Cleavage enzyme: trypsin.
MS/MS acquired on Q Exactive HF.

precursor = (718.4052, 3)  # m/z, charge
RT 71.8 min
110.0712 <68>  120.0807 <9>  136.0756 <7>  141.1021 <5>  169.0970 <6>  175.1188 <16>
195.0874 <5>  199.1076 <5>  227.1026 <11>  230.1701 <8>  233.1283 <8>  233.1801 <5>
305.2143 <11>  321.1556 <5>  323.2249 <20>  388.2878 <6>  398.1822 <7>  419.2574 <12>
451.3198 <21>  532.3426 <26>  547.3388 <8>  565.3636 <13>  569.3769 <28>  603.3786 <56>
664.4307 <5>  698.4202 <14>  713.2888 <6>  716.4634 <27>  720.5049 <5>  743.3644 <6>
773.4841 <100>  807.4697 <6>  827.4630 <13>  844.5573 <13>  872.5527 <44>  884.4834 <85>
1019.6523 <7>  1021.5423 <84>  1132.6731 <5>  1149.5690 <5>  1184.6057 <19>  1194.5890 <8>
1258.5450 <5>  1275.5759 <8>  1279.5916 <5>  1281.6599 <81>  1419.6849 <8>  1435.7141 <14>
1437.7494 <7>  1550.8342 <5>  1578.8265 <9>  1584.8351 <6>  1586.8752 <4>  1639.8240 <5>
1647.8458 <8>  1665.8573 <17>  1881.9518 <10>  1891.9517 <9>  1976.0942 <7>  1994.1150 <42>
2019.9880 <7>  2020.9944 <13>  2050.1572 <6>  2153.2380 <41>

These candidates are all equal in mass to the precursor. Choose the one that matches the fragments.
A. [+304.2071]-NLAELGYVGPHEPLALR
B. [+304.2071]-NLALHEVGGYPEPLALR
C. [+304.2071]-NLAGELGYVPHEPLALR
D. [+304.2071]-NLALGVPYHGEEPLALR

Best fit: D
Tally of matched b and y ions: 8 for A, 10 for B, 8 for C and 18 for D.

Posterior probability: 0.99
Ions assigned: y1 +R = 175.12 | y5 = 569.38 | y6 +E = 698.42 | y7 +E = 827.46 | y8 +G = 884.48 | y9 +H = 1021.54 | y10 +Y = 1184.61 | y11 +P = 1281.66 | y13 +GV = 1437.75 | y14 +L = 1550.83 | b1 +[+304.2071]-N = 419.26 | b2 +L = 532.34 | b3 +A = 603.38 | b4 +L = 716.46 | b5 +G = 773.48 | b6 +V = 872.55 | b8 +PY = 1132.67 | b12 = 1584.84 | a6 = 844.56 | internal HG = 195.09 | internal EP-CO = 199.11 | internal EP = 227.10 | internal PYH = 398.18 | internal PYHGEE = 713.29 | imm(H) = 110.07 | imm(Y) = 136.08 | whole tag = 305.21